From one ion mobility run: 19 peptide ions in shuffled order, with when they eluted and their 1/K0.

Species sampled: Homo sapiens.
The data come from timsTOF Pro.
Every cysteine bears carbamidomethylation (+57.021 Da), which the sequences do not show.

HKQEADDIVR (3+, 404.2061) RT 8.1 min; 1/K0 = 0.758
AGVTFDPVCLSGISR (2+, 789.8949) RT 73.0 min; 1/K0 = 1.037
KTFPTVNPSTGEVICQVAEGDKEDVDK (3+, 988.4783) RT 58.2 min; 1/K0 = 1.165
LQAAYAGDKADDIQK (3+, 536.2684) RT 29.8 min; 1/K0 = 0.833
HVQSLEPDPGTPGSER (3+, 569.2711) RT 30.1 min; 1/K0 = 0.830
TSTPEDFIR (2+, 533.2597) RT 44.0 min; 1/K0 = 0.861
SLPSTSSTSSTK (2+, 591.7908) RT 18.3 min; 1/K0 = 0.882
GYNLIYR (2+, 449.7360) RT 42.1 min; 1/K0 = 0.812
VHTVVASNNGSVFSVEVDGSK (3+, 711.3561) RT 51.4 min; 1/K0 = 0.903
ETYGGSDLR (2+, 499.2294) RT 23.5 min; 1/K0 = 0.850
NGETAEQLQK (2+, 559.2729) RT 16.8 min; 1/K0 = 0.874
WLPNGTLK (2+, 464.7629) RT 44.1 min; 1/K0 = 0.819
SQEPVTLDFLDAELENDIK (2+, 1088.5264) RT 96.6 min; 1/K0 = 1.227
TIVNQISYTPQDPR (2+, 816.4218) RT 49.3 min; 1/K0 = 1.033
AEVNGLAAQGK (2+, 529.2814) RT 23.0 min; 1/K0 = 0.860
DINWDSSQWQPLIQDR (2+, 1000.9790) RT 82.0 min; 1/K0 = 1.168
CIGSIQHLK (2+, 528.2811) RT 25.8 min; 1/K0 = 0.887
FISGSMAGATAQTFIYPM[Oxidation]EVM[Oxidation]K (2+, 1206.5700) RT 72.9 min; 1/K0 = 1.276
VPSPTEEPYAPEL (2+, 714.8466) RT 66.6 min; 1/K0 = 1.010